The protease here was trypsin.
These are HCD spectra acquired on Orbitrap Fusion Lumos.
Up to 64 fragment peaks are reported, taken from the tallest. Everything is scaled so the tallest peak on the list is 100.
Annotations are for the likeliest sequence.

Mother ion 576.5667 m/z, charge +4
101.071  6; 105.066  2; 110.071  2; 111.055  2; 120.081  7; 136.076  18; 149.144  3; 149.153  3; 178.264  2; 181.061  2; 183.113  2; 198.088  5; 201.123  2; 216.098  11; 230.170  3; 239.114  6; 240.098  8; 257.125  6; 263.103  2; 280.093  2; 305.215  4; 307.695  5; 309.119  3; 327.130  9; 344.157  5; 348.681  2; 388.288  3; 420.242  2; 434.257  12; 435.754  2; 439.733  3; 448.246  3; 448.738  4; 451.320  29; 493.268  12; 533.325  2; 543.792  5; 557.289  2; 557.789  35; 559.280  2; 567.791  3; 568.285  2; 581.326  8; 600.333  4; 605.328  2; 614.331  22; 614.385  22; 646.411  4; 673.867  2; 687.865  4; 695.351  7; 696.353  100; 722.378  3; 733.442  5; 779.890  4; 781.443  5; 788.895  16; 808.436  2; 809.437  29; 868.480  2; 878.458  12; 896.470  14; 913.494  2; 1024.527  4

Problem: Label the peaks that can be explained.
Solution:
451.320 y1 +K[TMTpro]
614.385 y2 +Y
307.695 y2++
420.242 b1 +[TMTpro]-D
533.325 b2 +L
646.411 b3 +I
733.442 b4 +S
435.754 b5++ +H
493.268 b6++ +D
557.789 b7++ +E
614.331 b8++ +L
687.865 b9++ +F
788.895 b11++ +SD
605.328 b8-H2O++
722.378 b10-H2O++
779.890 b11-H2O++
110.071 immonium H
120.081 immonium F
136.076 immonium Y
305.215 cleaved tag

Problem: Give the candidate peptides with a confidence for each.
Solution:
1. [TMTpro]-DLISHDELFSDIYK[TMTpro]: 99%

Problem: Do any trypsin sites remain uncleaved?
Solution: The peptide contains none.